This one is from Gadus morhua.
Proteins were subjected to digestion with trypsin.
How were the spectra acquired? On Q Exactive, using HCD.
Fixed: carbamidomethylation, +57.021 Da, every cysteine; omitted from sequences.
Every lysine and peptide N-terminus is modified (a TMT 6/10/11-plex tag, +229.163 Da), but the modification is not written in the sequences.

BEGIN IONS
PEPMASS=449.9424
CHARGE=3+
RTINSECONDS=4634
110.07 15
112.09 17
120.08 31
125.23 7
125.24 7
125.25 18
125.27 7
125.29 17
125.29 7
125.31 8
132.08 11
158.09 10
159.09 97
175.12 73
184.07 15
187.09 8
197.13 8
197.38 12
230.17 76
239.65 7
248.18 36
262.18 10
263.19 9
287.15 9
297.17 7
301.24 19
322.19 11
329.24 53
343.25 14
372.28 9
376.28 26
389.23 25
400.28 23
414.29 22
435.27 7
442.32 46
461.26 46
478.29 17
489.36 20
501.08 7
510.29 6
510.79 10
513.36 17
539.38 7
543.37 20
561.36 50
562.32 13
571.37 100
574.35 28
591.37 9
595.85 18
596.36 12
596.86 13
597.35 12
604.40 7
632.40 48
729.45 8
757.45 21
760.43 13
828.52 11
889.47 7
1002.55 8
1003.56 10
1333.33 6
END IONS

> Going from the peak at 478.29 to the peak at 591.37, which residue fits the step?
Delta = 113.08; match: leucine or isoleucine (L/I) (residue mass 113.08).

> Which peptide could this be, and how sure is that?
* VLEWIFRR [almost certain]

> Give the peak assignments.
112.09 (Imm-R-NH3); 120.08 (Imm-F); 158.09 (y1-NH3); 159.09 (Imm-W); 175.12 (y1); 230.17 (intact tag); 239.65 (y3++); 301.24 (a1); 329.24 (b1); 389.23 (y5++); 442.32 (b2); 461.26 (y3-NH3); 478.29 (y3); 510.29 (y7++); 543.37 (a3); 571.37 (b3); 574.35 (y4-NH3); 591.37 (y4); 729.45 (a4); 757.45 (b4); 760.43 (y5-NH3); 889.47 (y6-NH3); 1002.55 (y7-NH3)